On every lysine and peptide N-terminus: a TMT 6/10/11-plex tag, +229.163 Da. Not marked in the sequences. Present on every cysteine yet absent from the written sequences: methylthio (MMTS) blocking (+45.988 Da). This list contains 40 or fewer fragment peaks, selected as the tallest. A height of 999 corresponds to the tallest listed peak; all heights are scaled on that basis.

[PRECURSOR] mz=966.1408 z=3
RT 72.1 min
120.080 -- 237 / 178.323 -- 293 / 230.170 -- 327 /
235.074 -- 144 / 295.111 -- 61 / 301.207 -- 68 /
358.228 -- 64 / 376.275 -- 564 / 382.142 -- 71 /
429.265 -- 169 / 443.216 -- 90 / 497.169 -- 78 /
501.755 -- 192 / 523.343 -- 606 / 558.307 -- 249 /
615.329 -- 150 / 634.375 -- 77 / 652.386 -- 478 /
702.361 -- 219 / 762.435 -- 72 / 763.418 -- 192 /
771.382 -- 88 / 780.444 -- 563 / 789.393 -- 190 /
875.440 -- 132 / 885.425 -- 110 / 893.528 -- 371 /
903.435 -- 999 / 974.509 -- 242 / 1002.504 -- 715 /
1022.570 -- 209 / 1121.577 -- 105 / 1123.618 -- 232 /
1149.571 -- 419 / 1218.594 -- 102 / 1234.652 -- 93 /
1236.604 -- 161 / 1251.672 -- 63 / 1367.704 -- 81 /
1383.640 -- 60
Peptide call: AGAEGSSNVFSM[+15.9949]FDQTQ[+0.9840]IQEFK [99%]
PTMs: oxidation on M12 and deamidation on Q17
Monoisotopic mass: 2895.4002 Da
Mass error: +0.1 ppm
Intensity explained: 93%
Organism: Mus musculus
Observed mass: 2895.401 Da
Order taken from the database: F13-D14
Fragment assignments:
120.080 -- 237 [imm(F)] / 178.323 -- 293 [none] / 230.170 -- 327 [cleaved tag] /
235.074 -- 144 [int(SM[+15.9949])] / 295.111 -- 61 [int(M[+15.9949]F)] / 301.207 -- 68 [b1] /
358.228 -- 64 [b2] / 376.275 -- 564 [y1] / 382.142 -- 71 [int(FSM[+15.9949])] /
429.265 -- 169 [b3] / 443.216 -- 90 [none] / 497.169 -- 78 [int(SM[+15.9949]FD)] /
501.755 -- 192 [none] / 523.343 -- 606 [y2] / 558.307 -- 249 [b4] /
615.329 -- 150 [b5] / 634.375 -- 77 [y3-H2O] / 652.386 -- 478 [y3] /
702.361 -- 219 [b6] / 762.435 -- 72 [y4-H2O] / 763.418 -- 192 [y4-NH3] /
771.382 -- 88 [b7-H2O] / 780.444 -- 563 [y4] / 789.393 -- 190 [b7] /
875.440 -- 132 [a8] / 885.425 -- 110 [b8-H2O] / 893.528 -- 371 [y5] /
903.435 -- 999 [b8] / 974.509 -- 242 [a9] / 1002.504 -- 715 [b9] /
1022.570 -- 209 [y6] / 1121.577 -- 105 [a10] / 1123.618 -- 232 [y7] /
1149.571 -- 419 [b10] / 1218.594 -- 102 [b11-H2O] / 1234.652 -- 93 [y8-NH3] /
1236.604 -- 161 [b11] / 1251.672 -- 63 [y8] / 1367.704 -- 81 [none] /
1383.640 -- 60 [b12]

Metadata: Sample: Mus musculus. Conditions of this sample: strain: C57BL/6J; material: quadriceps muscle; extract: TiO2 phosphopeptide enrichment (acetyl-lysine flow-through); sex: female; mixed groups: young, aged, aged + Corylin, pooled reference. The proteins underwent trypsin digestion. Analysis was carried out on Orbitrap Fusion Lumos.